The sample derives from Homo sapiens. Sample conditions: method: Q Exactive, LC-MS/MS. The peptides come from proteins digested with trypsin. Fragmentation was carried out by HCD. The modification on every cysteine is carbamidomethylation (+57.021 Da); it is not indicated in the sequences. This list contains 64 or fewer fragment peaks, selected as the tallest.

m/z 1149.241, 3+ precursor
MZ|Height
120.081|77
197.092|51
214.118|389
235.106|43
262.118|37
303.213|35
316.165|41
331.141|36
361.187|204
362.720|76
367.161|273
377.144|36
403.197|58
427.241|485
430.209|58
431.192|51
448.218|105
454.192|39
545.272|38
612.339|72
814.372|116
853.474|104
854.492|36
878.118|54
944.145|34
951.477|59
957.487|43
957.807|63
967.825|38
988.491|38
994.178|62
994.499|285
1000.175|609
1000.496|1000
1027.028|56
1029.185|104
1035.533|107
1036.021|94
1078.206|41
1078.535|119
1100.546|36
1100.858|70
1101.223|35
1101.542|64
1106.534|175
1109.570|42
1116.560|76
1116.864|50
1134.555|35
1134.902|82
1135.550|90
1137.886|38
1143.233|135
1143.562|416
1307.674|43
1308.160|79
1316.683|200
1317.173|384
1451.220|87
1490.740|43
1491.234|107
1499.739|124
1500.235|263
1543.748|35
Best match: VNFSPPGDTNSLFPGTWYLERVDEQHRRK [90%]
Calculated monoisotopic mass: 3444.6963 Da; Intensity explained: 51%; Backbone bonds with an ion: 10 of 28; From protein: Hydroxymethylglutaryl-CoA synthase, mitochondrial (HMGCS2, P54868); Protein positions: 474-502; Protein's organism: Homo sapiens; Order not shown by the fragments: V1-N2, P6-D8, T9-F13, P14-E20, R21-D23, Q25-R27, R28-K29
Interpreted peaks: {"immonium F": 120.081, "b2-NH3": 197.092, "b2": 214.118, "internal FS": 235.106, "internal NF": 262.118, "y2": 303.213, "b3": 361.187, "y5++": 362.720, "internal PPGD": 367.161, "internal FPGT": 403.197, "y6++": 427.241, "b4-H2O": 430.209, "b4-NH3": 431.192, "b4": 448.218, "b5": 545.272, "y9++": 612.339, "b8": 814.372, "y6": 853.474, "y7-NH3": 951.477, "y16-NH3++": 1027.028, "y26+++": 1029.185, "y16++": 1035.533, "y27+++": 1078.206, "y27+++ 13C": 1078.535, "y17-NH3++": 1100.546, "p-H2O+++": 1143.233, "p-NH3+++": 1143.562, "y21-H2O++": 1307.674, "y21-NH3++": 1308.160, "y24++": 1451.220, "y25-H2O++": 1490.740, "y25-NH3++": 1491.234, "y25++": 1499.739, "y25++ 13C": 1500.235}